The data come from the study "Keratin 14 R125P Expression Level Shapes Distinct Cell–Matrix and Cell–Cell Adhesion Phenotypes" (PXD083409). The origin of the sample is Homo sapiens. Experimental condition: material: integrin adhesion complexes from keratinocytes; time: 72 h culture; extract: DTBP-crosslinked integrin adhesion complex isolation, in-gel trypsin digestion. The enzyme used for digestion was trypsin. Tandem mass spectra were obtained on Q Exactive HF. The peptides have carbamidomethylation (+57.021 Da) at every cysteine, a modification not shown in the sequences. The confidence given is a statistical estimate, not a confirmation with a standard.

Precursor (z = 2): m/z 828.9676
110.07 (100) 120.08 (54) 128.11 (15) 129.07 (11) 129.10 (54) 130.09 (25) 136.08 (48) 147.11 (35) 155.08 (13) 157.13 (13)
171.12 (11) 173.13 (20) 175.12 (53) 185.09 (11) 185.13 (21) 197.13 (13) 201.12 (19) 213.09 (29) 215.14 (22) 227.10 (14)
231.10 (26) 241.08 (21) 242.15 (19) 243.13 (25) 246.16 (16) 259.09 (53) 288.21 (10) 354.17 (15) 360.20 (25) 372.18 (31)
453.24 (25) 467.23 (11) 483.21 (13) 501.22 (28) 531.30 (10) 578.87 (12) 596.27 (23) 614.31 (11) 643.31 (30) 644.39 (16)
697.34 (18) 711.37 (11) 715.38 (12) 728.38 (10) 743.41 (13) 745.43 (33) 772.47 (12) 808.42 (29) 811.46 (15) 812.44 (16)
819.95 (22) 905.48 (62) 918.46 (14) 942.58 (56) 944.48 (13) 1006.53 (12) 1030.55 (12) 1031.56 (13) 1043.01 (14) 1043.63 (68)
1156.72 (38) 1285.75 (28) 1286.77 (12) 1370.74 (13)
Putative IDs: {"[+42.0106]-SELELTLGKLEQVR": "70%"}
Observed mass: 1655.921 Da
Ions assigned: {"y1": 175.12, "a2": 231.10, "b2-H2O": 241.08, "b2": 259.09, "b3-H2O": 354.17, "b3": 372.18, "b4-H2O": 483.21, "b4": 501.22, "y4": 531.30, "y10^2": 578.87, "b5": 614.31, "y5": 644.39, "b6-H2O": 697.34, "y6": 772.47, "precursor-H2O^2": 819.95, "y8": 942.58, "y9": 1043.63, "y10": 1156.72, "y11": 1285.75}